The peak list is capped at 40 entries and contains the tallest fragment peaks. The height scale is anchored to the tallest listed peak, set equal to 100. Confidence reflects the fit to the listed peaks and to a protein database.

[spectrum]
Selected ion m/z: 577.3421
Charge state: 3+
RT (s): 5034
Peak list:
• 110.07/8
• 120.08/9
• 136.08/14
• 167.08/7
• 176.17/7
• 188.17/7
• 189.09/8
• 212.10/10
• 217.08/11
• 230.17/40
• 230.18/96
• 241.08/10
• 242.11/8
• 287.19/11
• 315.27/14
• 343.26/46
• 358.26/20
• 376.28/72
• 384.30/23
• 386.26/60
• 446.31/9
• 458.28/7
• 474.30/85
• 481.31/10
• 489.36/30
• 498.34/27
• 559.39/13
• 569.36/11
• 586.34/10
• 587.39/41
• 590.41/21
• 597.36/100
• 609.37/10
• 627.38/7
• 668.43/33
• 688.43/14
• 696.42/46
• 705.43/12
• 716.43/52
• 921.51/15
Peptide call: (tmt)-GVPNVISEDTLK(tmt) (prob. 99%)
Modified residues: a TMT 6/10/11-plex tag on the N-terminus and a TMT 6/10/11-plex tag on K12 | Molecular formula: C71[13C]8H134N16[15N]2O24 | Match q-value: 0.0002 | Protein's organism: Homo sapiens | Stretches of unproven order: P3-N4, S7-E8
Fragment matches:
376.28: y1
489.36: y2
590.41: y3
705.43: y4
921.51: y6
287.19: b1
386.26: b2
597.36: b4
696.42: b5
358.26: a2
569.36: a4
668.43: a5
230.17: intact tag

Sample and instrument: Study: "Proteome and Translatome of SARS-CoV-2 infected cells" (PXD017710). This one is from Homo sapiens. Conditions of this sample: run type: fraction series; material: cells; fraction: 4. Digestion: trypsin. Note that the data were acquired on Q Exactive HF with HCD fragmentation.